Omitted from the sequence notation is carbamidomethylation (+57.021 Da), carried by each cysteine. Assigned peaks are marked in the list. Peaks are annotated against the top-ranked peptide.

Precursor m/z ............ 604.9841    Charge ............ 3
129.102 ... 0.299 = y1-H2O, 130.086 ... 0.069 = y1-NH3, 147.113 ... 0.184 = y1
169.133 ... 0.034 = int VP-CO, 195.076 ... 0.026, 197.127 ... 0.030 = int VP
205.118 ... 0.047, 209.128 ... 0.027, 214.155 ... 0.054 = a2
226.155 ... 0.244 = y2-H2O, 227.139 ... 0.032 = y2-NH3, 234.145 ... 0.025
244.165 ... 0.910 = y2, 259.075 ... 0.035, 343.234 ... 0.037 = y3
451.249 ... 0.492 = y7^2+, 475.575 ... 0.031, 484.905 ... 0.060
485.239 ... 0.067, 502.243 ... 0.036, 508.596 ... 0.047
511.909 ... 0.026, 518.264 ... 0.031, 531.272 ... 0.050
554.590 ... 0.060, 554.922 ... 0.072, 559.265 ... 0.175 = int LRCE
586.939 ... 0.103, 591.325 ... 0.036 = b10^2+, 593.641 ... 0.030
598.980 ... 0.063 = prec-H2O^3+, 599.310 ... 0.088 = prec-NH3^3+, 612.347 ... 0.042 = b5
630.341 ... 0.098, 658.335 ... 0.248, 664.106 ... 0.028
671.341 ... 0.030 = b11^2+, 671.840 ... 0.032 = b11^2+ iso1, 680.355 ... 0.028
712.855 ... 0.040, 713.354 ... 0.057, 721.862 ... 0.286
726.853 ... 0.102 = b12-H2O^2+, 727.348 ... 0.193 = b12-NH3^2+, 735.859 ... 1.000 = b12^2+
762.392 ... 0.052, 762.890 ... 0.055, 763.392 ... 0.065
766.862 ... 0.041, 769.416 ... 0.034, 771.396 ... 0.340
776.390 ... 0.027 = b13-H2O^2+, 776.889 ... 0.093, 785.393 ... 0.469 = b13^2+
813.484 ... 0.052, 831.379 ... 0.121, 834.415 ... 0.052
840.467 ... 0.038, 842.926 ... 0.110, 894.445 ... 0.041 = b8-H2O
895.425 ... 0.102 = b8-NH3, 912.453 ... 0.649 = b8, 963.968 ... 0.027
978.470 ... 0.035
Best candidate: QLVRDNADLRCEVPK, 99%
Modifications: only the fixed ones | Formula: C75H129N25O25S | Mass error: -0.4 ppm | Matched intensity: 67% | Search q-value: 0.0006 | Taxon: Trichoplusia ni | Precursor neutral mass: 1811.930 Da

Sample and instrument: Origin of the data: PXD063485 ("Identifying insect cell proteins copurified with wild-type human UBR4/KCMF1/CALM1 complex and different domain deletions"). The sample is from Trichoplusia ni. Sample conditions: strain: High Five cells; material: purified recombinant human UBR4/KCMF1/CALM1 complex with copurified insect proteins; extract: HisTrap affinity and size-exclusion purification. Peptides were generated by digestion with trypsin. MS instrument: Orbitrap Exploris 480 | fragmentation: HCD.